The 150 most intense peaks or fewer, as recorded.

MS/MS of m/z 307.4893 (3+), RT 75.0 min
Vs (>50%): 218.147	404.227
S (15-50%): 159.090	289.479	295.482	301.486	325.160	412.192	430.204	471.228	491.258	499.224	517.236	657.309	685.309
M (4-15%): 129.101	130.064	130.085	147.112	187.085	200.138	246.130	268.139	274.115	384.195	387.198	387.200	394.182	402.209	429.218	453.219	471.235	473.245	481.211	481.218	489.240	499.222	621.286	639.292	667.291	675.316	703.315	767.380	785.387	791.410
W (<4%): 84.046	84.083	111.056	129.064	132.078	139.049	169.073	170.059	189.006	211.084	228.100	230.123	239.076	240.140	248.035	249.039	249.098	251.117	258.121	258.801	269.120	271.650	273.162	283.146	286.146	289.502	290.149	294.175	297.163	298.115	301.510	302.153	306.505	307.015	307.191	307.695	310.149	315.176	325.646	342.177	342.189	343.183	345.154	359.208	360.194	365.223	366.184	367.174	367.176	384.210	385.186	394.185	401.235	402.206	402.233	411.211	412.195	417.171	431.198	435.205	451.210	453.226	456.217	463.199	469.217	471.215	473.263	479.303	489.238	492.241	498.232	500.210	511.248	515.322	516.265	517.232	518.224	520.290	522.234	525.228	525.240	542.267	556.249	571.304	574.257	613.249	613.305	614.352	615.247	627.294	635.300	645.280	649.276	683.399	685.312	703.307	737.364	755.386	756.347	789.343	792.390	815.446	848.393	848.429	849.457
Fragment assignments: 129.101 (y1-18), 130.085 (y1-17), 147.112 (y1), 159.090 (immonium W), 200.138 (y2-18), 218.147 (y2), 246.130 (y4^2), 258.121 (internal-WA), 268.139 (b2-18), 269.120 (b2-17), 274.115 (internal-SW), 286.146 (b2), 301.486 (precursor-18^3), 315.176 (a3), 325.160 (b3-18), 345.154 (internal-SWA), 387.200 (y3-17), 402.206 (a4), 404.227 (y3), 412.195 (b4-18), 430.204 (b4), 473.245 (y4-18), 489.238 (a5), 491.258 (y4), 499.224 (b5-18), 500.210 (b5-17), 517.236 (b5), 635.300 (y6), 675.316 (a6), 685.309 (b6-18), 703.315 (b6), 756.347 (b7-18), 791.410 (y7)
Possible sequences:
* ERGSSWAK 0.99
Chemical formula: C39H61N13O13
Explained intensity: 55%
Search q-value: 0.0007

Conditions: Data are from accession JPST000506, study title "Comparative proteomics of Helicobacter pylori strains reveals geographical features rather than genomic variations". Proteins were proteolysed with trypsin.